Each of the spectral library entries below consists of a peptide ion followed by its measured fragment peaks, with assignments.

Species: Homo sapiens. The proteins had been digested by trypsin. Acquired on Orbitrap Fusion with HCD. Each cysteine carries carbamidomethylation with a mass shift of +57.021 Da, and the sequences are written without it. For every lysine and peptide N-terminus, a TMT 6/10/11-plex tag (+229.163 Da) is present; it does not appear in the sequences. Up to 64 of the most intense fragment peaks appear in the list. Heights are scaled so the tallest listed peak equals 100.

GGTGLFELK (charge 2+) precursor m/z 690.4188
#1 230.17/100 <cleaved tag>
#2 376.28/54 <y(1)>
#3 1222.70/51
#4 1224.71/49
#5 891.48/33 <b(7)>
#6 615.36/30 <b(5)>
#7 489.36/22 <y(2)>
#8 226.28/21
#9 762.44/20 <b(6)>
#10 765.47/18 <y(4)>
#11 587.37/17 <a(5)>
#12 1221.72/16
#13 1150.67/14
#14 1004.57/14 <b(8)>
#15 502.28/14 <b(4)>
#16 618.40/11 <y(3)>
#17 744.41/10
#18 285.14/9
#19 935.57/9 <y(6)>
#20 417.27/9 <a(3)>
#21 863.48/9 <a(7)>
#22 343.25/8
#23 303.18/8
#24 1022.58/8
#25 445.26/7 <b(3)>
#26 270.14/7
#27 505.33/7
#28 188.16/7
#29 169.10/7
#30 344.21/7 <b(2)>
#31 176.16/7
#32 315.26/7
#33 1204.69/6
#34 287.19/6 <b(1)>
#35 175.16/6
#36 998.58/6
#37 229.17/6
#38 681.41/6 <p-H2O++>
#39 173.15/6
#40 976.55/5
#41 120.08/5 <immonium F>
#42 528.34/5
#43 243.14/5
#44 1036.62/5 <y(7)>
#45 1179.68/5
#46 252.14/5
#47 414.19/4
#48 588.37/4
#49 1205.67/4
#50 259.20/4 <a(1)>
#51 1207.70/4
#52 457.30/4
#53 734.44/4 <a(6)>
#54 316.22/4 <a(2)>
#55 523.34/4
#56 634.38/4
#57 659.40/4
#58 545.32/4
#59 864.51/4
#60 332.23/4
#61 1093.63/4
#62 286.15/4
#63 504.34/4
#64 878.55/4 <y(5)>
P(correct): 99%

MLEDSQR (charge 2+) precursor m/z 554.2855
#1 718.36/100 <b(4)>
#2 390.21/91 <y(3)>
#3 175.12/72 <y(1)>
#4 230.17/56 <cleaved tag>
#5 950.44/53
#6 361.21/36 <b(1)>
#7 603.34/25 <b(3)>
#8 474.29/25 <b(2)>
#9 747.36/23 <y(6)>
#10 805.40/20 <b(5)>
#11 949.44/19
#12 505.23/18 <y(4)>
#13 933.42/18
#14 158.09/17 <y(1)-NH3>
#15 333.21/16 <a(1)>
#16 216.10/13 <SQ internal>
#17 878.39/11
#18 226.26/11
#19 269.12/11
#20 935.42/11
#21 932.41/9
#22 338.14/9
#23 822.42/8
#24 286.15/8 <y(2)-NH3>
#25 787.38/8 <b(5)-H2O>
#26 356.15/7
#27 634.28/7 <y(5)>
#28 646.38/7
#29 373.18/7 <y(3)-NH3>
#30 188.16/6
#31 268.14/6
#32 777.40/6 <a(5)>
#33 575.34/6 <a(3)>
#34 905.45/5
#35 186.15/5
#36 806.39/5
#37 303.18/5 <y(2)>
#38 154.06/5
#39 545.77/5 <p-NH3++>
#40 390.27/4
#41 358.16/4 <LED internal>
#42 176.12/4 <y(1) iso1>
#43 488.21/4 <y(4)-NH3>
#44 252.10/4
#45 950.20/3
#46 360.20/3
#47 243.13/3 <LE internal>
#48 176.16/3
#49 372.20/3 <y(3)-H2O>
#50 804.40/3
#51 700.36/3
#52 446.30/3 <a(2)>
#53 717.35/3
#54 314.10/3
#55 487.23/3
#56 325.16/3
#57 226.12/3
#58 539.29/3
#59 545.28/2 <p-H2O++>
#60 173.15/2
#61 391.32/2
#62 778.42/2
#63 922.46/2
#64 145.86/2
P(correct): 99%

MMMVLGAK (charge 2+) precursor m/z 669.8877
#1 230.17/100 <cleaved tag>
#2 623.29/50 <b(3)>
#3 504.33/43 <y(3)>
#4 492.25/38 <b(2)>
#5 722.36/37 <b(4)>
#6 361.21/37 <b(1)>
#7 376.27/35 <y(1)>
#8 617.42/33 <y(4)>
#9 447.31/24 <y(2)>
#10 1184.65/22
#11 333.21/21 <a(1)>
#12 120.08/20
#13 1181.64/19
#14 1183.64/18
#15 1180.64/17
#16 226.28/17
#17 716.48/16 <y(5)>
#18 835.45/15 <b(5)>
#19 978.57/14 <y(7)>
#20 892.46/14 <b(6)>
#21 847.53/10 <y(6)>
#22 595.29/9 <a(3)>
#23 248.18/9
#24 963.50/8 <b(7)>
#25 464.26/8 <a(2)>
#26 694.36/8 <a(4)>
#27 529.32/7
#28 173.15/7
#29 473.32/6
#30 1109.59/6
#31 188.16/6
#32 560.39/6
#33 186.15/6
#34 343.25/6
#35 362.15/5 <MMV internal>
#36 229.17/5
#37 1011.56/5
#38 263.09/5 <MM internal>
#39 175.16/5
#40 867.58/4
#41 1110.62/4
#42 804.38/4
#43 315.26/3
#44 301.24/3
#45 721.37/3
#46 598.34/3
#47 414.29/3
#48 133.04/3
#49 329.23/3
#50 504.24/3
#51 136.08/3
#52 622.29/3
#53 226.25/3
#54 631.43/3
#55 548.31/3
#56 807.45/3 <a(5)>
#57 330.27/3
#58 471.31/3
#59 641.41/2
#60 409.49/2
#61 157.13/2
#62 241.08/2
P(correct): 99%